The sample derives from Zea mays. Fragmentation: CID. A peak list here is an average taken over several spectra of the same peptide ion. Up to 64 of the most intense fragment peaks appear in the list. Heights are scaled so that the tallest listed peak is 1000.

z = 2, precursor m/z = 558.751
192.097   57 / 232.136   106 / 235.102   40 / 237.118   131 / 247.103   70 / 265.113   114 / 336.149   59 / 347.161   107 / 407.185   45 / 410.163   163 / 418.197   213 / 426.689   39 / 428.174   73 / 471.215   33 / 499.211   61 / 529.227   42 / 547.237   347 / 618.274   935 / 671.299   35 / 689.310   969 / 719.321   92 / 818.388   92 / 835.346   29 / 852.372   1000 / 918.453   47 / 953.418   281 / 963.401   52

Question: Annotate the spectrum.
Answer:
ion	m/z
y2 +GR	232.136
y3 +N(deam)	347.161
y4 +A	418.197
y5 +E	547.237
y6 +A	618.274
y7 +A	689.310
y8 +Y	852.372
y8²⁺	426.689
y9 +T	953.418
b2 +YT	265.113
b3 +Y	428.174
b4 +A	499.211
y5-H2O	529.227
y7-H2O	671.299
y8-NH3	835.346
b2-H2O	247.103
b3-H2O	410.163
a2	237.118
a4	471.215
internal YA	235.102
internal TYA	336.149
internal TYAA	407.185

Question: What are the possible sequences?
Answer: YTYAAEAN(deam)GR (prob. 99%)

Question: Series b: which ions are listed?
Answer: b2, b3 and b4.